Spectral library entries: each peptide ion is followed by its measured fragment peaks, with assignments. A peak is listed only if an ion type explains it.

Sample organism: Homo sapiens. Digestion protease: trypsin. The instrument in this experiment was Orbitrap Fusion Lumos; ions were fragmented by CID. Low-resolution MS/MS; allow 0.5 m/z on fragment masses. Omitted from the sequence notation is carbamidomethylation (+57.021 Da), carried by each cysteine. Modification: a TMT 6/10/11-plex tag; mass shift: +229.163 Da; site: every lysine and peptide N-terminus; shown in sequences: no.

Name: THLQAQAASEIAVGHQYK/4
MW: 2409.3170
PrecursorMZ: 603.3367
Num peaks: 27
331.31 15 b_1
355.29 81 b_4++
376.38 72 y_1
390.87 46 b_5++
468.37 45 b_2
480.85 25 y_6++
490.43 97 b_7++
516.37 20 y_7++
525.91 42 b_8++
539.43 36 y_2
573.04 57 y_8++
581.38 67 b_3
624.99 22 b_10-H2O++ or b_16+++
634.02 19 b_10++
637.47 23 y_9++
667.53 26 y_3
681.08 87 y_10++
709.49 15 b_4
716.50 99 y_11++
726.07 17 b_12++
751.93 100 y_12++
762.48 20 b_5-H2O
780.56 16 b_5
816.15 50 y_13++
851.69 95 y_14++
861.57 32 y_5
1050.66 20 b_8
Assignment confidence: almost certain

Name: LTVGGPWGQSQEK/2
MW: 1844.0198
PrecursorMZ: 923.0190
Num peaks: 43
315.26 9 a_1
343.31 18 b_1
376.33 18 y_1
416.34 5 a_2
426.38 6 b_2-H2O
444.34 29 b_2
505.35 9 y_2
515.44 7 a_3
525.38 10 b_3-H2O
543.42 29 b_3
594.95 5 y_8++
600.45 30 b_4
629.49 3 a_5
633.45 10 y_3
657.48 34 b_5
720.51 34 y_4
831.49 3 y_5-NH3
848.56 11 y_5
888.63 3 y_6-NH3
905.54 42 y_6
906.46 3 y_6 M+1
912.64 7 a_7
914.01 17 parent-H2O++
940.65 15 b_7
997.67 10 b_8
1091.61 5 y_7
1125.78 20 b_9
1188.72 52 y_8
1189.76 4 y_8 M+1
1212.71 8 b_10
1245.74 42 y_9
1246.76 3 y_9 M+1
1284.77 3 y_10-H2O
1285.74 3 y_10-NH3
1302.77 100 y_10
1303.66 9 y_10 M+1
1340.82 9 b_11
1401.87 32 y_11
1441.92 3 a_12
1469.82 30 b_12
1470.91 3 b_12 M+1
1502.84 47 y_12
1503.90 4 y_12 M+1
Assignment confidence: almost certain

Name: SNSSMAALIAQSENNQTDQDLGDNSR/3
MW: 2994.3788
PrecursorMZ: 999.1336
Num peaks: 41
376.32 42 y_3
491.33 11 y_4
548.30 62 y_5
549.32 17 y_5 M+1
588.43 15 b_4-NH3 or b_10++
661.37 33 y_6
662.40 10 y_6 M+1
736.39 15 b_5
776.40 41 y_7
777.50 14 y_7 M+1
807.47 17 b_6
847.18 10 y_15++
874.67 20 b_15++
878.50 56 b_7
879.48 20 b_7 M+1
904.52 18 y_8
905.51 10 y_8 M+1
938.81 54 b_16++
946.82 10 y_17++
991.62 12 b_8
1019.51 27 y_9
1020.50 14 y_9 M+1
1101.78 12 b_19-H2O++
1104.72 100 b_9
1105.73 64 b_9 M+1
1120.59 32 y_10
1121.52 19 y_10 M+1
1168.45 11 b_20++
1175.72 24 b_10
1176.69 15 b_10 M+1
1225.02 42 b_21++
1231.59 18 y_11-NH3
1232.53 9 y_11-NH3 M+1
1248.55 11 y_11
1303.75 34 b_11
1304.73 26 b_11 M+1
1344.65 17 y_12-H2O
1345.66 19 y_12-NH3
1362.62 14 y_12
1363.67 10 y_12 M+1
1476.68 10 y_13
Assignment confidence: almost certain

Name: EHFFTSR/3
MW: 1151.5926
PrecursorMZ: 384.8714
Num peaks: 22
120.15 25 F immonium
175.07 2 y_1
248.62 21 b_2++
255.65 2 y_4++
262.15 4 y_2
320.22 15 y_5-H2O++
322.20 34 b_3++
329.21 25 y_5++
359.24 10 b_1
363.23 51 y_3
364.35 4 y_3 M+1
378.87 21 parent-H2O+++
395.78 3 b_4++
468.34 3 a_2
492.30 3 y_4-H2O
496.33 100 b_2
497.36 5 b_2 M+1
510.31 67 y_4
511.37 5 y_4 M+1
643.35 9 b_3
657.38 14 y_5
658.40 2 y_5 M+1
Assignment confidence: almost certain